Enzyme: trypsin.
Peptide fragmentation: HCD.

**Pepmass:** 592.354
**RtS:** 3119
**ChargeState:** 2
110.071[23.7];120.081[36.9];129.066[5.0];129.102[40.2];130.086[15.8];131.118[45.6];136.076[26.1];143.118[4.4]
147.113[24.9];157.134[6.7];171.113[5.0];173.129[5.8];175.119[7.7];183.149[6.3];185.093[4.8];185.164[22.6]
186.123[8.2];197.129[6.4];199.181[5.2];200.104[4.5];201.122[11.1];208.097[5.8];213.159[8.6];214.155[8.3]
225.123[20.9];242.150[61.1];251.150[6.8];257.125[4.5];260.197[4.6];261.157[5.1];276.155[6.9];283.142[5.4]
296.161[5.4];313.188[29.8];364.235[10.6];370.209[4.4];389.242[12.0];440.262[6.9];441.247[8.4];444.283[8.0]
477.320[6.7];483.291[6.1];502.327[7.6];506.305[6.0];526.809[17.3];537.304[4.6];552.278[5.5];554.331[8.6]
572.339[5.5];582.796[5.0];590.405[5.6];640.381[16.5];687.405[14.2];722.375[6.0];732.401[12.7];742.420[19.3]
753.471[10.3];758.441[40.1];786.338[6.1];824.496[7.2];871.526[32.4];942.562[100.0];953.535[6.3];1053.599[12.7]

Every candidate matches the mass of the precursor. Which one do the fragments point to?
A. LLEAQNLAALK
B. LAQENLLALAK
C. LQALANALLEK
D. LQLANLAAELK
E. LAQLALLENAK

Candidate C, LQALANALLEK.

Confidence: 0.99
What each peak is: 129.102 y1-H2O; 130.086 y1-NH3; 147.113 y1; 200.104 QA internal; 214.155 a2; 225.123 b2-NH3; 242.150 b2; 257.125 ANA internal; 276.155 y2; 296.161 b3-NH3; 313.188 b3; 370.209 ALAN internal; 389.242 y3; 502.327 y4; 526.809 y10-H2O^2; 687.405 y6; 758.441 y7; 871.526 y8; 942.562 y9; 1053.599 y10-NH3